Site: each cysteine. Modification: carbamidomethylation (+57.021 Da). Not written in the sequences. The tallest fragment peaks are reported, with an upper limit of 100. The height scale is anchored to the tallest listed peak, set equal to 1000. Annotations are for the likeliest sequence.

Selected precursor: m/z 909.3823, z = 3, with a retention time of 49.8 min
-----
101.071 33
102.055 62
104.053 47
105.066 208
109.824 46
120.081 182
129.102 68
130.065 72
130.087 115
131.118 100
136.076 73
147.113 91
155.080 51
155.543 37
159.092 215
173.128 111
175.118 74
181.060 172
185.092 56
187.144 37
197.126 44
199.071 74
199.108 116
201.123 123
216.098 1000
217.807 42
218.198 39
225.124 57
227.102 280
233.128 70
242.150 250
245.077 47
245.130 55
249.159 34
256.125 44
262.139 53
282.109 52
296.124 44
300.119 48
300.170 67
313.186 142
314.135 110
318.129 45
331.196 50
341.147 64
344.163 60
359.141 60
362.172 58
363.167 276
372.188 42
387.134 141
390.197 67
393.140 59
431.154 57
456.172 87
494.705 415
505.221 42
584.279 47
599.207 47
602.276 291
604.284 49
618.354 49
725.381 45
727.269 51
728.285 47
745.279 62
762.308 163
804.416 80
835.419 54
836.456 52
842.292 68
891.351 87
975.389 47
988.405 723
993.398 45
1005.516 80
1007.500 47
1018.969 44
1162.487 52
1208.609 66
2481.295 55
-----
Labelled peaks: 147.113 (y1); 262.139 (y2); 390.197 (y3); 505.221 (y4); 602.276 (y5); 762.308 (y6); 891.351 (y7); 988.405 (y8); 494.705 (y8^2); 216.098 (b2); 363.167 (b3); 129.102 (y1-H2O); 130.087 (y1-NH3); 372.188 (y3-H2O); 745.279 (y6-NH3); 199.071 (b2-NH3); 199.108 (internal PE-CO); 227.102 (internal PE); 245.077 (internal ED); 245.130 (internal FP); 296.124 (internal PES-H2O); 314.135 (internal PES); 318.129 (internal WM); 341.147 (internal PDQ); 387.134 (internal PEC); 431.154 (internal WED); 456.172 (internal PDQD); 727.269 (internal PECPDQ); 101.071 (Q immonium); 102.055 (E immonium); 104.053 (M immonium); 120.081 (F immonium); 159.092 (W immonium)
Peptide: SQFPESWMWEDTTLPECPDQDK (prob. 0.99)
Calculated monoisotopic mass: 2725.1312 Da | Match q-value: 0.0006 | Observed mass: 2725.125 Da

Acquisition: Species: Salmo salar. Sample conditions: material: blood serum. enzyme=trypsin. Acquisition: HCD on Q Exactive.